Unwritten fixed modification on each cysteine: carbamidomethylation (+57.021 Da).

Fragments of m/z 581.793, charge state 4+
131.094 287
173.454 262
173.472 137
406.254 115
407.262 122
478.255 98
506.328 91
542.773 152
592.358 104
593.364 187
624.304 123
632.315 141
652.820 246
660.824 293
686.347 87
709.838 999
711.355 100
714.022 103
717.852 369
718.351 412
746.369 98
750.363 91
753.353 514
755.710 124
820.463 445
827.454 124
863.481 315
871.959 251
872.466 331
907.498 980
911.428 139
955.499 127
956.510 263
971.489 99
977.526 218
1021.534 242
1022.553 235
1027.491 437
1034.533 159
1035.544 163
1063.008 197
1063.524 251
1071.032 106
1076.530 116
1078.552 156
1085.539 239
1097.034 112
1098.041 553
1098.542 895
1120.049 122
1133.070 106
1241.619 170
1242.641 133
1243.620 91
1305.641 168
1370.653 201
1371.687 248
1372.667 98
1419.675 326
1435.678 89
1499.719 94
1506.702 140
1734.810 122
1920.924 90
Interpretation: AIADYLRSNGYEEAYSVFKK (near certain, 99%)
PTMs: none | Elemental formula: C106H158N26O33 | Matched intensity: 54% | Bonds covered: 11 of 19 | Organism: Mus musculus | Residues the ladder does not order: I2-R7, A14-Y15, S16-V17, F18-K19
Marked peaks:
z12^2 709.838
c8 907.498
c19^2 iso1 1098.542
c19^2 1098.041
z13^2 753.353
c7 820.463
z12+H 1419.675
z1 131.094
z8+H 956.510
z11^2 652.820
c9 1021.534
c12 1370.653
z5+H 593.364
c11 1241.619
z11+H 1305.641
c10 1078.552
z9^2 542.773
z13+H 1506.702
z8 955.499
z10^2 624.304
z3+H 407.262
z3 406.254
z5 592.358
z19^3 746.369
z8^2 478.255
c13 1499.719
c13^2 750.363

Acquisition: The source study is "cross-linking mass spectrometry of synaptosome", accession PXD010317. This sample is of Mus musculus origin. Recorded for this sample: run type: fraction series; strain: C57BL/6; material: hippocampus; extract: synaptosome fraction; treatment: DSSO cross-linking; fraction: SCX fraction 18. The protease here was trypsin. MS instrument: LTQ Orbitrap Elite | fragmentation: ETD.